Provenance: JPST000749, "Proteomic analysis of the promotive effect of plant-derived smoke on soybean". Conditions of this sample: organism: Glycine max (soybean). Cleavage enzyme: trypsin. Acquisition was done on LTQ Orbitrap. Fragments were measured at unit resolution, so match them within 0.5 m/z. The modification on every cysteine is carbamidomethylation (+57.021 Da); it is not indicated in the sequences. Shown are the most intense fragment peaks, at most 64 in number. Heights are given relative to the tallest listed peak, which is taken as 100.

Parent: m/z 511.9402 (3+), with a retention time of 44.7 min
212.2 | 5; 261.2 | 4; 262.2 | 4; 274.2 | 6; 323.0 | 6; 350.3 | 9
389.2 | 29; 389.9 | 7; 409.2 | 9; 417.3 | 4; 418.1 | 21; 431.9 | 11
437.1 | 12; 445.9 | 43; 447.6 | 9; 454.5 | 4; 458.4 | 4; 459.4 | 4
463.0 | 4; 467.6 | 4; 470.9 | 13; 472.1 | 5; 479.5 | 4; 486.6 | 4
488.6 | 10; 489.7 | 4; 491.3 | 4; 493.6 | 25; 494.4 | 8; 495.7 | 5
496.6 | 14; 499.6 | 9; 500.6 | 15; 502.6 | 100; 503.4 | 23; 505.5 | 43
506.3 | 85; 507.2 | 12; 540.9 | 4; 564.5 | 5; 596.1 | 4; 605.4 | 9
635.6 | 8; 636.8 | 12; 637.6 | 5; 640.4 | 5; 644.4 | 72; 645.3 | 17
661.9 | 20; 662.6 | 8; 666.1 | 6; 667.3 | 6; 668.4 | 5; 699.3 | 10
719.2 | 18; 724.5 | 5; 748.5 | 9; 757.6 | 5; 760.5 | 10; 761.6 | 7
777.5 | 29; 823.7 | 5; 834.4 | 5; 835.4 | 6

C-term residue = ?
It is lysine (K).

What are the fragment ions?
ion	m/z
y5	644.4
y8^2 +DHI	505.5
y9^2 +A	540.9
y10^2 +E	605.4
y11^2 +L	661.9
y12^2 +N	719.2
b2 +PN	212.2
b6	640.4
b7 +H	777.5
b7^2	389.2
b8^2 +I	445.9
prec-H2O^3	506.3
y5 isotope	645.3

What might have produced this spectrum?
PNLEADHIPTWLK
Confidence in the match: very high, 99%